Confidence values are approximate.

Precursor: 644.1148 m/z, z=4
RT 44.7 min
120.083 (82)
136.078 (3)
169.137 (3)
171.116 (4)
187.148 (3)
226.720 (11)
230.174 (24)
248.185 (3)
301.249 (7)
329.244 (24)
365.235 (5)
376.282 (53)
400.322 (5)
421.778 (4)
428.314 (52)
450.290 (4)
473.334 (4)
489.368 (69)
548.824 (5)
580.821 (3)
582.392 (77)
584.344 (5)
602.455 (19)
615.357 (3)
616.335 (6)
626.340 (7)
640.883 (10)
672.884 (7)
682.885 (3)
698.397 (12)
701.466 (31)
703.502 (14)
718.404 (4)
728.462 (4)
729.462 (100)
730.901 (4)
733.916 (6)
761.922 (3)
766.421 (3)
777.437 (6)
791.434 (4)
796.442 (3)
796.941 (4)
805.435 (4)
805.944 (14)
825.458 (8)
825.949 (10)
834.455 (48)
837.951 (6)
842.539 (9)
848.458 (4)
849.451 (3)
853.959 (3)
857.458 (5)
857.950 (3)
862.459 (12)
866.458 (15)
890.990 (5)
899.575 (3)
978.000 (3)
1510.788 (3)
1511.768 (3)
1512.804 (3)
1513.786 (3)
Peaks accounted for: none made
Peptide call: no peptide assigned

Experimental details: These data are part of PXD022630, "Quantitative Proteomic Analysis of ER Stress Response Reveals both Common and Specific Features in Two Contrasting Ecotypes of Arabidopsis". Taxonomy: Arabidopsis thaliana. Sample details: material: whole seedlings. The proteins had been digested by trypsin. Instrument: Q Exactive; fragmentation: HCD.